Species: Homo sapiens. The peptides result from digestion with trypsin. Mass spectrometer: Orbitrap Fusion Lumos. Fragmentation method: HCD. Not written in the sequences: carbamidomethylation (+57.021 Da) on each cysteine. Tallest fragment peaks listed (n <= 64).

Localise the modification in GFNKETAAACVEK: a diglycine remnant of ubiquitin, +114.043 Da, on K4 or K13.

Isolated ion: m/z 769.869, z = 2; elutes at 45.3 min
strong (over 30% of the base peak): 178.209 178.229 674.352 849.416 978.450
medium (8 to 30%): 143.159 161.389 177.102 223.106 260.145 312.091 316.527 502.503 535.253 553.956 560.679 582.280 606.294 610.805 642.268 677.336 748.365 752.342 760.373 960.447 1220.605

For y4 at 535.253, y8 at 849.416 and y9 at 978.450, K4 gives a match and placement on K13 gives none. It sits on K4: GFNK[GG]ETAAACVEK.

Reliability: 99%
Ion assignments:
- a2, 177.102
- y4, 535.253
- y5, 606.294
- y10^2, 610.805
- y6, 677.336
- y7, 748.365
- y8, 849.416
- y9-H2O, 960.447
- y9, 978.450
- y10, 1220.605